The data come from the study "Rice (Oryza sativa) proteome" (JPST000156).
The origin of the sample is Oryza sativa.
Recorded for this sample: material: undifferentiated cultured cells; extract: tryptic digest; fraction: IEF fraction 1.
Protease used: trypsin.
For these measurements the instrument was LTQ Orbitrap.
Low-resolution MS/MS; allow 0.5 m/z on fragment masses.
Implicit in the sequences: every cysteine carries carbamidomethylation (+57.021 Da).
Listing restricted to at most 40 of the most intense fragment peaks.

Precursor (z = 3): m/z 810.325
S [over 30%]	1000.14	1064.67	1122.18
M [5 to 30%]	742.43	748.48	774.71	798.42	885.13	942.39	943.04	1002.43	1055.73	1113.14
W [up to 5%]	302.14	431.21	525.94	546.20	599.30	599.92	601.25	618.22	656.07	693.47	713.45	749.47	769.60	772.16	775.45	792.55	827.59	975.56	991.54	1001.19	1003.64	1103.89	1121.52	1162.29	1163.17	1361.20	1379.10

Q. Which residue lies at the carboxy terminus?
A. Lysine (K).

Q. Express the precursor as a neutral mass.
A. 2427.953 Da, the result of (m/z minus 1.00728) times 3.

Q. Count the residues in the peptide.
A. It has 21 residues.

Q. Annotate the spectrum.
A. 525.94: y9++ | 599.30: y10++ | 656.07: y11++ | 713.45: y12++ | 827.59: y14++ | 885.13: y15++ | 942.39: y16++ | 1000.14: y17++ | 1064.67: y18++ | 1122.18: y19++ | 748.48: y19+++ | 302.14: b3 | 431.21: b4 | 546.20: b5 | 1113.14: y19-H2O++ | 1055.73: y18-H2O++ or y18-NH3++

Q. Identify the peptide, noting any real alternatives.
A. DADEDDDDLDLFGDETEEDKK
Estimated confidence: confident
Lower-ranked matches: none found

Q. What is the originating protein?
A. Elongation factor 1-beta (Os07g0662500, P29545), residues 96 to 116; the same sequence is also encoded elsewhere (other genes: 1).

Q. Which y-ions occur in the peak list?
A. y9, y10, y11, y12, y14, y15, y16, y17, y18 and y19.

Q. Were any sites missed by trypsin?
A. Count: 1. Location: after K20.